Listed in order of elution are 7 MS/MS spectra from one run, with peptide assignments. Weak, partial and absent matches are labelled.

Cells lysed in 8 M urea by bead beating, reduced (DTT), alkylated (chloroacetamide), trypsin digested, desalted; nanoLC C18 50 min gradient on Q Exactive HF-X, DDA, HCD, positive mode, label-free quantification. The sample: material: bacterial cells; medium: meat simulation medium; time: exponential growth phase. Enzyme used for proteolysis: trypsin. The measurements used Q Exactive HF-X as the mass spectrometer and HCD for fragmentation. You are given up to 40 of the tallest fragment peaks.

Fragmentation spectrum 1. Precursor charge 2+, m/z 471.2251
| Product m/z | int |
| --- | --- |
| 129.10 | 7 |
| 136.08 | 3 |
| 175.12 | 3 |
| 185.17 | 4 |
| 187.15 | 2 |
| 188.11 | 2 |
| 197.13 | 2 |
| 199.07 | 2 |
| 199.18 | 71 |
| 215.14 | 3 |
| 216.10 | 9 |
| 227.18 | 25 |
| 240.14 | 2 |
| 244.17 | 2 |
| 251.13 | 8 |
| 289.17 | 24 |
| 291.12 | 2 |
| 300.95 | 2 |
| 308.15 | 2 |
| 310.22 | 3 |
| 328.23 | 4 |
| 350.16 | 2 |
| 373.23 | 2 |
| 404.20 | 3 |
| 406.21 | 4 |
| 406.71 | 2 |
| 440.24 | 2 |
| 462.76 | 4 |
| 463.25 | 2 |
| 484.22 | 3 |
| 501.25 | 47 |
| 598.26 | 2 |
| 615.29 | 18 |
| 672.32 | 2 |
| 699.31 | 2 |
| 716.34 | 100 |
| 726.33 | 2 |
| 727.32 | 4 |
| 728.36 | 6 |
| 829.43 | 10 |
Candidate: none found

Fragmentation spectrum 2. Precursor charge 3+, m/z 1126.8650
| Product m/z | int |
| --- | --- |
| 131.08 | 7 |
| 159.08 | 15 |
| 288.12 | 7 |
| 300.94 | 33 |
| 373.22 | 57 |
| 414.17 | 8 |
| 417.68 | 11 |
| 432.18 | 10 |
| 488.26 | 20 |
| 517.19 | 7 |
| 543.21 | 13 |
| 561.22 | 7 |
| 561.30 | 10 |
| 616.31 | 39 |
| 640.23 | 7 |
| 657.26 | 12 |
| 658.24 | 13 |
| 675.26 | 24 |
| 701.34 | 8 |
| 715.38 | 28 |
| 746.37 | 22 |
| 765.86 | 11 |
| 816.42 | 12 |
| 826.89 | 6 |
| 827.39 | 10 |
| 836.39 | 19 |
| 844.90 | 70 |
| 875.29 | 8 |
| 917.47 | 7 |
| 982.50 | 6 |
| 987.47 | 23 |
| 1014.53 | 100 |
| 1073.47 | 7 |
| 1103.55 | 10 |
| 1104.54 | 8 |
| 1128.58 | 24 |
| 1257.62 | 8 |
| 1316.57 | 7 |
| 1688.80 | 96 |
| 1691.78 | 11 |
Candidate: no reliable match

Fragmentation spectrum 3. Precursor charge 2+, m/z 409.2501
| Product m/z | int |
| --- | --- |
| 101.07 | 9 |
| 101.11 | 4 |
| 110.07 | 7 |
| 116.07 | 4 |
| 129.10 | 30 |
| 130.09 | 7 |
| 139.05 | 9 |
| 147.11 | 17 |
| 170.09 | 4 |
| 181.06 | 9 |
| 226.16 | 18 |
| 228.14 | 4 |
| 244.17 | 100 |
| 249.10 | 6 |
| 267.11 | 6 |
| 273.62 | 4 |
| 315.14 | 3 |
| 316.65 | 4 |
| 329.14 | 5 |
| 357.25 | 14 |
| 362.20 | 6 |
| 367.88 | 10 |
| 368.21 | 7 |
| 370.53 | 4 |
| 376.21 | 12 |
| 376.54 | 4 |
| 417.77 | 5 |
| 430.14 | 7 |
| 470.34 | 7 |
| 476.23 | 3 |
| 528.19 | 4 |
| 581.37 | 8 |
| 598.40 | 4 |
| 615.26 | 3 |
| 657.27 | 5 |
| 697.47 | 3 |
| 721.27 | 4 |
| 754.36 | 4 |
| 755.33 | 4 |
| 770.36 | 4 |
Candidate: no confident match

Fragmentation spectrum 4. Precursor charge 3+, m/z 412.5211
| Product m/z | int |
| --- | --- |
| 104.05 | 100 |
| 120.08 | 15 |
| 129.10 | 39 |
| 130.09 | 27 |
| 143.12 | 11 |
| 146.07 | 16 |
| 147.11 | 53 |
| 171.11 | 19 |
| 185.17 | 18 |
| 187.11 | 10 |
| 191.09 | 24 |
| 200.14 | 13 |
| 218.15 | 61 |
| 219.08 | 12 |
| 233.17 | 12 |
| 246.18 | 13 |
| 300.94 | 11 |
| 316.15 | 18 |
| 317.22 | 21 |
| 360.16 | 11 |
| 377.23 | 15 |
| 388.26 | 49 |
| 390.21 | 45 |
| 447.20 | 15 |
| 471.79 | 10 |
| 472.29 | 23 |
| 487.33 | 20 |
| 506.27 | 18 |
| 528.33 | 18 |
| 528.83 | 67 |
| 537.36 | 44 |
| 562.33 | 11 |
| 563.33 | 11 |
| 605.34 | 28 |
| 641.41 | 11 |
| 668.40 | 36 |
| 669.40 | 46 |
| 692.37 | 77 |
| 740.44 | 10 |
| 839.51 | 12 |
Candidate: no confident match

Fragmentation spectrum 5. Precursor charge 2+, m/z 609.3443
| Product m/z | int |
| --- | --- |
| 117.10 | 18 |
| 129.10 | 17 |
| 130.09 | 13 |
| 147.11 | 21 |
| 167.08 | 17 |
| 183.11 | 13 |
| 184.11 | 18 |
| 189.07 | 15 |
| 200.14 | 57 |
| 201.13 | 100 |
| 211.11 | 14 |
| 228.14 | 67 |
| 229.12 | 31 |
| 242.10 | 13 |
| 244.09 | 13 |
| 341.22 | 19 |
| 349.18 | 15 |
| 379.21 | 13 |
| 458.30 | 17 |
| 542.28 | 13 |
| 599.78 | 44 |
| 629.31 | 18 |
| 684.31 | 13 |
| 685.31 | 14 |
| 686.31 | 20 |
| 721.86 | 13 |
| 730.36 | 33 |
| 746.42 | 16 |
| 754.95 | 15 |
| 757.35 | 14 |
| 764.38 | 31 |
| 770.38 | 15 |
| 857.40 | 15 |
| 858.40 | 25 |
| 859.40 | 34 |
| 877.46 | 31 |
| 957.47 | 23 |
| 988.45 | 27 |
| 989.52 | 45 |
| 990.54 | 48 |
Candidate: NIIIYNPTNR
ID confidence: 65%
Fragment annotation: 200.14 is a2; 211.11 is b2-17; 228.14 is b2; 341.22 is b3; 764.38 is y6; 877.46 is y7; 990.54 is y8

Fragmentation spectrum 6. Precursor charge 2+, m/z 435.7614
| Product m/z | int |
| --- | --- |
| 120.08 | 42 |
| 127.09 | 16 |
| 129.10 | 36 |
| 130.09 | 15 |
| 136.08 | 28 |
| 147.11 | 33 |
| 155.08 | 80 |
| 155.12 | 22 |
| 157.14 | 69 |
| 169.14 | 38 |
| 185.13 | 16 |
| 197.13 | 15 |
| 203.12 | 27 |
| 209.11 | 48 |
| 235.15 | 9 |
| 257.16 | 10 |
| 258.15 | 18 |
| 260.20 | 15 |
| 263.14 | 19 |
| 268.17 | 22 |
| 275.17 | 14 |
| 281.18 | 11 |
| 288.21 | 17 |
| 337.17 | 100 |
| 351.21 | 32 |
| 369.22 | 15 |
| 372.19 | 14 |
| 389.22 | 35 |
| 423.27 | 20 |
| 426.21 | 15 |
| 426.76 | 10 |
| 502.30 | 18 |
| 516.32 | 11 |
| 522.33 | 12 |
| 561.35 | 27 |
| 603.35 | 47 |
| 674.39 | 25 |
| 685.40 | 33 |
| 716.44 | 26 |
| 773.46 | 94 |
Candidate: AVPTQQVK
ID confidence: 25%
Could also be: AVPTQVQK, 10%
Fragment annotation (first sequence): 129.10 is y1-18; 130.09 is y1-17; 147.11 is y1; 268.17 is b3; 351.21 is b4-18; 369.22 is b4; 426.76 is prec-18^2+; 502.30 is y4; 603.35 is y5

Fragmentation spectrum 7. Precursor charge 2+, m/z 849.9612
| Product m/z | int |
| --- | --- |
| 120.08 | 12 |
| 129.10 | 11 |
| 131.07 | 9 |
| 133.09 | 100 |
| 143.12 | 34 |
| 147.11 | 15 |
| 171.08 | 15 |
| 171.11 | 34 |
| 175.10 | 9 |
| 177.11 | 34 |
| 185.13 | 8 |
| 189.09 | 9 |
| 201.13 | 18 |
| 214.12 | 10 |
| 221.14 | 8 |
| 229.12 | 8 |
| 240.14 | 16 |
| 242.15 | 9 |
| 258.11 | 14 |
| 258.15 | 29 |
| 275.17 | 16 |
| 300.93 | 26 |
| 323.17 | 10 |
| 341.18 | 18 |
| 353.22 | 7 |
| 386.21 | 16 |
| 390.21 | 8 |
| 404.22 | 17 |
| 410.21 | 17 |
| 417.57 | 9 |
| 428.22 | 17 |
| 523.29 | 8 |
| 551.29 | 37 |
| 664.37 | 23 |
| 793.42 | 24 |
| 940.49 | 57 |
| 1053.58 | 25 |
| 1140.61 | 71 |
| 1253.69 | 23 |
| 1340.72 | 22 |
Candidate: GLSTSLSLFELFEQK
ID confidence: 98%
Source protein: Trehalose operon repressor (treR, A0AB35G1P9) | Position in protein: 150-164
Fragment annotation: 120.08 is imm(F); 129.10 is y1-18; 143.12 is a2; 147.11 is y1; 171.08 is internal ST-18; 171.11 is b2; 189.09 is internal ST; 201.13 is internal LS; 240.14 is b3-18; 258.11 is internal EQ; 258.15 is b3; 275.17 is y2; 341.18 is b4-18; 386.21 is y3-18; 390.21 is internal LFE; 404.22 is y3; 428.22 is b5-18; 551.29 is y4; 664.37 is y5; 793.42 is y6; 940.49 is y7; 1053.58 is y8; 1140.61 is y9; 1253.69 is y10; 1340.72 is y11